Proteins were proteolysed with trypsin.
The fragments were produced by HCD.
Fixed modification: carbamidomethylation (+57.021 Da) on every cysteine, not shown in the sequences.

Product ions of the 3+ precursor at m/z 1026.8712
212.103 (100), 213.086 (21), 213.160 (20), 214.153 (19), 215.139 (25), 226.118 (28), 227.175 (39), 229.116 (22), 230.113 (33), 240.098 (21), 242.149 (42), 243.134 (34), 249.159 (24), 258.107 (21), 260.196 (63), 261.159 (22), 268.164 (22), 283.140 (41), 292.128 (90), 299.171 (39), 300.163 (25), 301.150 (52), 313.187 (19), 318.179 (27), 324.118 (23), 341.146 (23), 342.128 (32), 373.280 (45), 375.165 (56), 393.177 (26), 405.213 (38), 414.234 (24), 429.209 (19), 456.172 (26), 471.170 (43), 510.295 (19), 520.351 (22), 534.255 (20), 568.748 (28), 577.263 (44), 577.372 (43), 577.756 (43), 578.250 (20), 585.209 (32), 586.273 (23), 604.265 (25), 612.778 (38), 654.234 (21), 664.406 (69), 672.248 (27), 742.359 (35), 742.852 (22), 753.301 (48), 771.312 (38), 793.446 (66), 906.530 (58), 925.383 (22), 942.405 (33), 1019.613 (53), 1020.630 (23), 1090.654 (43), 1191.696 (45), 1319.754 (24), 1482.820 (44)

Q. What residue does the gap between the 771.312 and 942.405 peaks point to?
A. Gap of 171.093 observed, consistent with residue mass 171.101 for lysine (K) with carbamylation.

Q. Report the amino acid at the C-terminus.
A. Lysine (K).

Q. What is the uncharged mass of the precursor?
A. The calculation (m/z − 1.00728) × 3 returns 3077.592 Da.

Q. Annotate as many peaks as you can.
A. y2 = 260.196 | y3 = 373.280 | y4 = 520.351 | y5 = 577.372 | y6 = 664.406 | y7 = 793.446 | y8 = 906.530 | y9 = 1019.613 | y10 = 1090.654 | y11 = 1191.696 | y12 = 1319.754 | y13 = 1482.820 | b2 = 212.103 | b3 = 341.146 | b4 = 456.172 | b5 = 585.209 | b6 = 672.248 | b7 = 771.312 | b8 = 942.405 | b10++ = 586.273 | b13++ = 742.359 | b3-NH3 = 324.118 | b6-H2O = 654.234 | b7-H2O = 753.301 | b8-NH3 = 925.383 | b10-H2O++ = 577.263 | b10-NH3++ = 577.756 | b11-H2O++ = 612.778 | internal QL-CO = 214.153 | internal LE-CO = 215.139 | internal LI = 227.175 | internal QT = 230.113 | internal QL = 242.149 | internal LE = 243.134 | internal FL = 261.159 | internal QTA-H2O = 283.140 | internal YQ = 292.128 | internal QTA = 301.150 | internal AQL = 313.187 | internal GFL = 318.179 | internal PED = 342.128 | internal YQT-H2O = 375.165 | internal YQT = 393.177 | internal IYQ = 405.213 | internal TAQL = 414.234 | internal QTAQ = 429.209 | internal PEDE = 471.170

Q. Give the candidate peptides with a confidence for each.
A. NPEDESVK[+43.0058]QTAQLIYQTALLESGFLLK [good]

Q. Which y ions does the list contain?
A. y2, y3, y4, y5, y6, y7, y8, y9, y10, y11, y12 and y13.